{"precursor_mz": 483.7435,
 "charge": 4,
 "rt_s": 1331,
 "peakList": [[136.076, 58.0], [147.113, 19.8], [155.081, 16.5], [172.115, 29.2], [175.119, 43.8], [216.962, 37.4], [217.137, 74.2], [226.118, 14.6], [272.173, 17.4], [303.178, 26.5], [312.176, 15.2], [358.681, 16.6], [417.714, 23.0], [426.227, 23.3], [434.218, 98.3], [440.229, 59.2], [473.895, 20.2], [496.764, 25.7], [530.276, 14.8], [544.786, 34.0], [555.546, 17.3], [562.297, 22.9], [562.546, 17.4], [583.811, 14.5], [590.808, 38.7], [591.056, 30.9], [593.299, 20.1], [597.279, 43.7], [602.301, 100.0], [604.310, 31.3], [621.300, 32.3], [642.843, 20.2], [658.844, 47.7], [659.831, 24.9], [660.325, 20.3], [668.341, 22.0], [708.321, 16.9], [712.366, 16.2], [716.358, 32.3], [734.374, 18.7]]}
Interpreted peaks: imm(Y) at 136.076, y1 at 175.119, y2 at 303.178, y3 at 434.218, b7++ at 440.229, b8++ at 496.764, y4 at 597.279, b10++ at 604.310, b11-NH3++ at 659.831, b11++ at 668.341, y5-NH3 at 708.321
First choice: KEERQAHLTNQYMQR
Estimated probability: 0.99
Also possible: -
Molecular formula: C80H130N28O26S
Monoisotopic mass: 1930.9432 Da
Precursor error: +0.9 ppm
Bonds covered: 7 of 14
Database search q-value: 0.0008
Source protein: Polyadenylate-binding protein 1 (Pabpc1, P29341)
Taxon: Mus musculus
Order taken from the database: K1-H7, T9-N10

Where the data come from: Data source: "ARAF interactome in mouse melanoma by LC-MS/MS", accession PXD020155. This sample is of Mus musculus origin. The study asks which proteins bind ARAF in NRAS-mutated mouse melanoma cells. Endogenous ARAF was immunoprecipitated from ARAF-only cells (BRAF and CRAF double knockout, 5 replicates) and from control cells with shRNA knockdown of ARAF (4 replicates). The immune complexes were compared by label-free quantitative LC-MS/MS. Conditions of this sample: strain: NRAS-mutated mouse melanoma cells; material: cultured melanoma cells; medium: HAM F-12 with 10% fetal bovine serum; extract: anti-ARAF immunoprecipitation, on-bead tryptic digest. Protease: trypsin. Fragmentation: HCD; instrument: Q Exactive HF-X.